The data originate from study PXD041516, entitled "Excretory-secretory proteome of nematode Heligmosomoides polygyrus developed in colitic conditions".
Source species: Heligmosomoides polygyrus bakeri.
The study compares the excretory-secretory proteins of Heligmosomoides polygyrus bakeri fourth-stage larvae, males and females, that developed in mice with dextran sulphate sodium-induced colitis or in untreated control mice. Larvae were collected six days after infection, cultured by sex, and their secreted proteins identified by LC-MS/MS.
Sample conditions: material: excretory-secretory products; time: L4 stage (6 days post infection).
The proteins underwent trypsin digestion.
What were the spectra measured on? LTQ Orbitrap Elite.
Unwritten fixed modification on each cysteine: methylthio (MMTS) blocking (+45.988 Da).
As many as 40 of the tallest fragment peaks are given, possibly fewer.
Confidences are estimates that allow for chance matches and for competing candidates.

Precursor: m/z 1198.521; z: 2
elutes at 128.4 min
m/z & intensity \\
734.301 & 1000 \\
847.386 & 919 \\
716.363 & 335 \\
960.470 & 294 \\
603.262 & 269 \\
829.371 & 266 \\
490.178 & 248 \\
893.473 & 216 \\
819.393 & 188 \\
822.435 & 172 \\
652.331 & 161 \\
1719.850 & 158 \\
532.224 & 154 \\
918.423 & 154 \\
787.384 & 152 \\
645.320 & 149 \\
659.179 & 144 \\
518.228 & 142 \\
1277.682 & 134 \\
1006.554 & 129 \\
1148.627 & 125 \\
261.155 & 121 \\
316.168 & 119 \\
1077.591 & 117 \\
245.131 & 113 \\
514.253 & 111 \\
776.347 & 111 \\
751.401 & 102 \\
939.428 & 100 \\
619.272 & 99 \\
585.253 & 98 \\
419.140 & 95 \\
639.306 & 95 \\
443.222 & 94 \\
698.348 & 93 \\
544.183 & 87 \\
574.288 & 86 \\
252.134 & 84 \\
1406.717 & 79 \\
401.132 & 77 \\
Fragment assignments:
y2 +NK	261.155
y5 +DYI	652.331
y6 +V	751.401
y7 +A	822.435
y8 +A	893.473
y9 +L	1006.554
y10 +A	1077.591
y11 +A	1148.627
y12 +Q[Deamidated]	1277.682
y13 +E	1406.717
y16 +PDT	1719.850
b6-H2O	659.179
Rank 1: EPACDDPDTEQ[Deamidated]AALAAVDYINK
Probability: 99%
Modifications: deamidation on Q11
Elemental formula: C100H154N24O40S2
Calculated mass: 2395.0196 Da
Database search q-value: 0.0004
Protein match: Alpha-2-HS-glycoprotein (AHSG, P12763)
Location: 29-50
Protein's organism: Bos taurus
Observed mass: 2395.027 Da